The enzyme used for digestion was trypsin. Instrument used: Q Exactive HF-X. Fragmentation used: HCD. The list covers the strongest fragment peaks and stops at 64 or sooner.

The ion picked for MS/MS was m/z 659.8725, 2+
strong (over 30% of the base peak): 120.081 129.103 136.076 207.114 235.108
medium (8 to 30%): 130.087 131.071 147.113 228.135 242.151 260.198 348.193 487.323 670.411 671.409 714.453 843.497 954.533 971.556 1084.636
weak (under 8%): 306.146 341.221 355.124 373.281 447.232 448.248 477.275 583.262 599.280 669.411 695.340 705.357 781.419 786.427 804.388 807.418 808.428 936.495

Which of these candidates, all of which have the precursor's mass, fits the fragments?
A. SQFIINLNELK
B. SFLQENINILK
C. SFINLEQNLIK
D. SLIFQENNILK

Choose B, SFLQENINILK.

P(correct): 99%
Fragment matches:
- immonium F, 120.081
- y1-18, 129.103
- y1-17, 130.087
- y1, 147.113
- a2, 207.114
- int(NI), 228.135
- b2, 235.108
- int(LQ), 242.151
- y2, 260.198
- int(INI), 341.221
- b3, 348.193
- y3, 373.281
- y8-18^2+, 477.275
- y4, 487.323
- y6, 714.453
- y7, 843.497
- y8-17, 954.533
- y8, 971.556
- y9, 1084.636